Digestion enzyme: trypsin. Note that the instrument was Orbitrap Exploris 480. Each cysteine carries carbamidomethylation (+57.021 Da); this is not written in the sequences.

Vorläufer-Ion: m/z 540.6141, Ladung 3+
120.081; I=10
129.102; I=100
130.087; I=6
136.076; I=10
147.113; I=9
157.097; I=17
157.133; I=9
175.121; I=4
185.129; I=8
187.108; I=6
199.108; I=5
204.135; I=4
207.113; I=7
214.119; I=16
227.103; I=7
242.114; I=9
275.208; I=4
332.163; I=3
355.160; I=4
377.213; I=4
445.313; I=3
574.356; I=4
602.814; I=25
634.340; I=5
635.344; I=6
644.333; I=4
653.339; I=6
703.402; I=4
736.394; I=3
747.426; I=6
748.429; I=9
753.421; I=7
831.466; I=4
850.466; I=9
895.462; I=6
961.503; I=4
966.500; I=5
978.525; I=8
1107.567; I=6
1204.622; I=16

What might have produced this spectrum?
GVGTTPEQFEEGLKK
Est. probability: 99%
Other possibilities: none close

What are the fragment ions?
120.081 imm(F); 129.102 a2; 130.087 y1-NH3; 147.113 y1; 157.097 b2; 199.108 internal-TP; 214.119 b3; 227.103 internal-PE; 275.208 y2; 355.160 internal-PEQ; 445.313 y4; 574.356 y5; 602.814 y10²⁺; 644.333 y11-H2O²⁺; 653.339 y11²⁺; 703.402 y6; 850.466 y7; 961.503 y8-NH3; 978.525 y8; 1107.567 y9; 1204.622 y10